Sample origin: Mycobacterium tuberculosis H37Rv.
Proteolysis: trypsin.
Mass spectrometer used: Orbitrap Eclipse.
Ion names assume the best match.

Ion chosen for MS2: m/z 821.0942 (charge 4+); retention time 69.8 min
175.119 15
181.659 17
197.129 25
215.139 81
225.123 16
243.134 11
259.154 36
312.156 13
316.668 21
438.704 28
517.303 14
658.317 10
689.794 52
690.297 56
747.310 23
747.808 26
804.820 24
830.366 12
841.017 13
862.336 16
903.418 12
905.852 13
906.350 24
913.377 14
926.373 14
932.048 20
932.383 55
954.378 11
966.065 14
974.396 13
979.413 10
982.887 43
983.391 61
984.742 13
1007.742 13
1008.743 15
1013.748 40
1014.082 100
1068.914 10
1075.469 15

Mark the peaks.
175.119 [y1 +R]; 517.303 [y3 +WR]; 259.154 [y3++]; 316.668 [y4++ +D]; 438.704 [y6++ +ED]; 689.794 [y10++]; 747.310 [y11++ +D]; 804.820 [y12++ +D]; 862.336 [y13++ +D]; 905.852 [y14++ +S]; 954.378 [y15++ +P]; 982.887 [y16++ +G]; 1068.914 [y18++ +GD]; 841.017 [y21+++ +RLD]; 932.048 [y24+++ +GTD]; 984.742 [y26+++ +GT]; 1013.748 [y27+++ +S]; 243.134 [b2 +EL]; 974.396 [y7-NH3]; 225.123 [b2-H2O]; 312.156 [b3-H2O]; 215.139 [a2]; 690.297 [y10++ isotope]; 747.808 [y11++ isotope]; 906.350 [y14++ isotope]; 932.383 [y24+++ isotope]; 983.391 [y16++ isotope]; 1014.082 [y27+++ isotope]

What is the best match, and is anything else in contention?
ELSGTGTDRLDGDGPSDDDSWNDEDDWRR
Estimated confidence: 0.99